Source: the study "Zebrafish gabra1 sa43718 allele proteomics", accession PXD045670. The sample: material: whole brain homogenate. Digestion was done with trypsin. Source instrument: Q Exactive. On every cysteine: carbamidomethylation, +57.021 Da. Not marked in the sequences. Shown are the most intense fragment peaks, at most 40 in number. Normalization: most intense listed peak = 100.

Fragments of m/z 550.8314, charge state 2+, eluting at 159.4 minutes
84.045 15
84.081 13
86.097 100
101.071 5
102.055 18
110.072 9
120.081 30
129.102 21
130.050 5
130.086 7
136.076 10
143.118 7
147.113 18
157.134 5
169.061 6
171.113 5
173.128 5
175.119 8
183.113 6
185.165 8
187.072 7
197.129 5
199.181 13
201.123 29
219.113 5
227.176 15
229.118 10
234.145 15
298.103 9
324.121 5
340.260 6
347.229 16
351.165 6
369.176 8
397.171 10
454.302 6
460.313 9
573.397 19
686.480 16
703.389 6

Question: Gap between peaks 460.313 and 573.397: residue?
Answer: For a gap of 113.084, the match is leucine or isoleucine (L/I), with residue mass 113.084.

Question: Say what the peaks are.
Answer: imm E-H2O 84.045, imm K-NH3 84.081, imm L/I 86.097, a1 102.055, y1-H2O 129.102, y1-NH3 130.086, y1 147.113, b2-H2O 169.061, internal LS-CO 173.128, internal LS-H2O 183.113, b2 187.072, internal IL-CO 199.181, internal LS 201.123, internal IL 227.176, internal EV 229.118, y2 234.145, b3-H2O 298.103, internal ILI 340.260, y3 347.229, b4-H2O 397.171, y4 460.313, y5 573.397, y6 686.480

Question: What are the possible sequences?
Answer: EGEVILILSK
Chance of being right: 0.99

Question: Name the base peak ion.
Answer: m/z 86.097 is labelled imm L/I, which refers to the immonium ion of leucine or isoleucine.

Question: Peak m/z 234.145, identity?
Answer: The peak at m/z 234.145 is the ion y2, which here means the last 2 residues (SK), charge 1+.

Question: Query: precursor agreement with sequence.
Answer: Computed m/z 550.8317, giving -0.6 ppm error.